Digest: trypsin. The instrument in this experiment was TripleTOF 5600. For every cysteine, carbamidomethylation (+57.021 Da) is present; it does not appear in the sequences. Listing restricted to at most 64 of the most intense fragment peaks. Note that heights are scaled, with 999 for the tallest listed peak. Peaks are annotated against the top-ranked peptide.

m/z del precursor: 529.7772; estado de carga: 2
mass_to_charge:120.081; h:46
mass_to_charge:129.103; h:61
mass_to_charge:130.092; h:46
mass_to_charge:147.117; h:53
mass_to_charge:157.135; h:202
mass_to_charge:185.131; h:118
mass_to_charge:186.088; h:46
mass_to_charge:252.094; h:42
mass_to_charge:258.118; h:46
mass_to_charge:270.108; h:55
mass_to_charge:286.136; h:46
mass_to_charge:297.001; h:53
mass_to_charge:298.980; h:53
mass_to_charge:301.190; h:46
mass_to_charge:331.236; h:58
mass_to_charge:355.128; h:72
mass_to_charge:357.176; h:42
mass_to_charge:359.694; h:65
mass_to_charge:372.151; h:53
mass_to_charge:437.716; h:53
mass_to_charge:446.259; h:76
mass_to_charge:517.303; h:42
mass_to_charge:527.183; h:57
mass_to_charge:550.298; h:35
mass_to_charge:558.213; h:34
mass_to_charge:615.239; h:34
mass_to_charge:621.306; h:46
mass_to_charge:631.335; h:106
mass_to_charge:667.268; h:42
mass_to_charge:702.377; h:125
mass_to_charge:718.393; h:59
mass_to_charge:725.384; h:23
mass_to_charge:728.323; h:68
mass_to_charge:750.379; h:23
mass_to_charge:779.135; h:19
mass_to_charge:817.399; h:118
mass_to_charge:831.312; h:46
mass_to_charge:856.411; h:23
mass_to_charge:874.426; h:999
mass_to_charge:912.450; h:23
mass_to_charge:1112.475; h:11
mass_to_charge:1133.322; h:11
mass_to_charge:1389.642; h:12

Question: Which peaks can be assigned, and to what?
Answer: 331.236 y3, 446.259 y4, 517.303 y5, 631.335 y6, 702.377 y7, 817.399 y8, 874.426 y9, 437.716 y9 2+, 185.131 b2, 357.176 b4, 728.323 b8, 912.450 b10, 129.103 y1-H2O, 856.411 y9-H2O, 157.135 a2, 186.088 internal AN, 372.151 internal DANA

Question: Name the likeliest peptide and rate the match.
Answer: ALGDANADAIK (99%)

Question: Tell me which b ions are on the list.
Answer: b2, b4, b8 and b10.